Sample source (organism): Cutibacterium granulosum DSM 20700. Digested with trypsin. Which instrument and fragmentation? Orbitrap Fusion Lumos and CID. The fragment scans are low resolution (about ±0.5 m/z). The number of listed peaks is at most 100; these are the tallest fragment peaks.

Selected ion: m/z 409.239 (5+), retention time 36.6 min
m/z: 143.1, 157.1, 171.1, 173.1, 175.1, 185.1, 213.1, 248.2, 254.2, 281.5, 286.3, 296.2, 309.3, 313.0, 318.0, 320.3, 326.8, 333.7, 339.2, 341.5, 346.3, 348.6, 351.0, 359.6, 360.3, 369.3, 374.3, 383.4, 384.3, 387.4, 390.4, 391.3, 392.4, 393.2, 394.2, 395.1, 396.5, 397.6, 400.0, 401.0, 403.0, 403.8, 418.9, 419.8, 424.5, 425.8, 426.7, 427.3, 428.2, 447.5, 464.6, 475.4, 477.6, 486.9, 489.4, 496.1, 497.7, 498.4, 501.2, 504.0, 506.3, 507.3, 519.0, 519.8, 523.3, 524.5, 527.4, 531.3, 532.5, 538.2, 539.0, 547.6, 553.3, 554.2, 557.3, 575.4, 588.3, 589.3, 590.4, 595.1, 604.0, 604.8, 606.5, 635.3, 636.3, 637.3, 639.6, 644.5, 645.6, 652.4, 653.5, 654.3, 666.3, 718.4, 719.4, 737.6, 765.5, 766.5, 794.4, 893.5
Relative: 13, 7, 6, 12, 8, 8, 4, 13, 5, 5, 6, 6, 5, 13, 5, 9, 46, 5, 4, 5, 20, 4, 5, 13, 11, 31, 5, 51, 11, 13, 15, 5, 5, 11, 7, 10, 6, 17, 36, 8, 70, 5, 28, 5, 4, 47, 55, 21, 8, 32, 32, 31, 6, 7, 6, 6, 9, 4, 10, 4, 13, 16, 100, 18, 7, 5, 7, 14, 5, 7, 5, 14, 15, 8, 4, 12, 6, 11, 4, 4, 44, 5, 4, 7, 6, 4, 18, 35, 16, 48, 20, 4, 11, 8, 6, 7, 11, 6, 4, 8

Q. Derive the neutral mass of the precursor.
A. By the relation M = (m/z − 1.00728) × 5, M is 2041.159 Da.

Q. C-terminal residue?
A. Arginine, R.

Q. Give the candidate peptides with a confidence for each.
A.
* VGRPLEIAGISVAHVDRPR (99%)

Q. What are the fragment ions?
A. 175.1 = y1, 390.4 = y6^2, 425.8 = y7^2, 475.4 = y8^2, 519.0 = y9^2, 346.3 = y9^3, 575.4 = y10^2, 604.0 = y11^2, 403.0 = y11^3, 639.6 = y12^2, 426.7 = y12^3, 464.6 = y13^3, 313.0 = b3, 523.3 = b5, 652.4 = b6, 326.8 = b6^2, 765.5 = b7, 383.4 = b7^2, 418.9 = b8^2, 893.5 = b9, 447.5 = b9^2, 547.6 = b11^2, 393.2 = b4-NH3, 506.3 = b5-NH3, 653.5 = b6 M+1, 766.5 = b7 M+1

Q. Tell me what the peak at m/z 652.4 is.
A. At m/z 652.4 the ion is b6, which denotes the first 6 residues (VGRPLE), charge 1+.

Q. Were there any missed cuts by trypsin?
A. It has none.